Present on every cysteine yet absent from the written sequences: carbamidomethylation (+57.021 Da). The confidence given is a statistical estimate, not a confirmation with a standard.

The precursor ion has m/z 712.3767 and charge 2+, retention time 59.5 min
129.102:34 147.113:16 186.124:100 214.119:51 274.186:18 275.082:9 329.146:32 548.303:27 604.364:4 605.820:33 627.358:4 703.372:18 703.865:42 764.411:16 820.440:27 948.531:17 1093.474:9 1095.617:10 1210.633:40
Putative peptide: NVDFKTDKESLK 99%
Modified residues: none | Calculated mass: 1422.7355 Da | Explained intensity: 87% | From protein: L-arginine ABC transporter-periplasmic binding subunit (artJ, Q88R52) | Taxon: Pseudomonas putida | Order taken from the database: N1-V2, T6-D7, K8-L11
Fragment ions: 147.113 = y1 | 604.364 = y5 | 820.440 = y7 | 948.531 = y8 | 548.303 = y9++ | 1210.633 = y10 | 605.820 = y10++ | 214.119 = b2 | 329.146 = b3 | 129.102 = y1-H2O | 186.124 = a2 | 703.372 = p-H2O++ | 703.865 = p-NH3++

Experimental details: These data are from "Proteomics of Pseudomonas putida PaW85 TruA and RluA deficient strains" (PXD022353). Species: Pseudomonas putida KT2440. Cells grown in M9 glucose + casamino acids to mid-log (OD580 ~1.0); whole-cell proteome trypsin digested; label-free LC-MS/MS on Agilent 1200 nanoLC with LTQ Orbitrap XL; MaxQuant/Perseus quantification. Protease used: trypsin. Instrument of acquisition: LTQ Orbitrap XL.